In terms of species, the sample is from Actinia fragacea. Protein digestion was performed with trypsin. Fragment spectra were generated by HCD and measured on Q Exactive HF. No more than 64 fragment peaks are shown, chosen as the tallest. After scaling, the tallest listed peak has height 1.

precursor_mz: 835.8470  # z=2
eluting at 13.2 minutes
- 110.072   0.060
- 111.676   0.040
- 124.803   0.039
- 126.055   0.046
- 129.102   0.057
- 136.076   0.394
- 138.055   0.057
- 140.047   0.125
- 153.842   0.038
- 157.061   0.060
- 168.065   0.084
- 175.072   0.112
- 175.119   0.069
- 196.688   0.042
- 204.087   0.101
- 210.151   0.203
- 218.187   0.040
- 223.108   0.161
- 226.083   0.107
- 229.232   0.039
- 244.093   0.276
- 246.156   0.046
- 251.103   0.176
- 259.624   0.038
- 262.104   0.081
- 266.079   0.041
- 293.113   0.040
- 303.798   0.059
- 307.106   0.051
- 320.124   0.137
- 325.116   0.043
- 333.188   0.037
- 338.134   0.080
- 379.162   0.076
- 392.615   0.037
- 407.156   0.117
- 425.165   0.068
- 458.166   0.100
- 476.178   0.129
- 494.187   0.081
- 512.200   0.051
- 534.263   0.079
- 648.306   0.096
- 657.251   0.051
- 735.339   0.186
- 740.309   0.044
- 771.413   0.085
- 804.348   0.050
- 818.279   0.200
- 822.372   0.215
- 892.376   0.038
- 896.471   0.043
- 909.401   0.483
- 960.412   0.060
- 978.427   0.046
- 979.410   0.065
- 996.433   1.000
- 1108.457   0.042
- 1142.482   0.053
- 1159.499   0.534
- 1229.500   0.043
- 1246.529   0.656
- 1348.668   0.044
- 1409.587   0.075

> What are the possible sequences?
SSSYSYSSSSNSNSAR, probability 99%

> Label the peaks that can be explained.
{"996.433": "y10+", "1246.529": "y12+", "1159.499": "y11+", "909.401": "y9+", "136.076": "imm Y", "244.093": "b3-H2O+", "822.372": "y8+", "735.339": "y7+", "251.103": "internal SY", "223.108": "internal SY-CO", "320.124": "internal SSY-H2O", "407.156": "b4-H2O+", "175.072": "b2+", "648.306": "y6+", "262.104": "b3+", "494.187": "b5-H2O+", "338.134": "internal SSY", "534.263": "y5+", "1409.587": "y13+", "175.119": "y1+", "425.165": "b4+", "979.410": "y10-NH3+", "157.061": "b2-H2O+", "512.200": "b5+", "657.251": "b6-H2O+", "978.427": "y10-H2O+", "246.156": "y2+", "740.309": "y14-NH3++", "1229.500": "y12-NH3+", "892.376": "y9-NH3+", "333.188": "y3+"}

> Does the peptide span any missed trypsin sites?
It has none.

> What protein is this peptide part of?
Dystroglycan 1 (LOC116304304, A0A6P8ISK5, Actinia tenebrosa), residues 1874 to 1889.

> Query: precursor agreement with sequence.
Calculated m/z: 835.8481; error: -1.3 ppm.

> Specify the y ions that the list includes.
y1, y2, y3, y5, y6, y7, y8, y9, y10, y11, y12 and y13.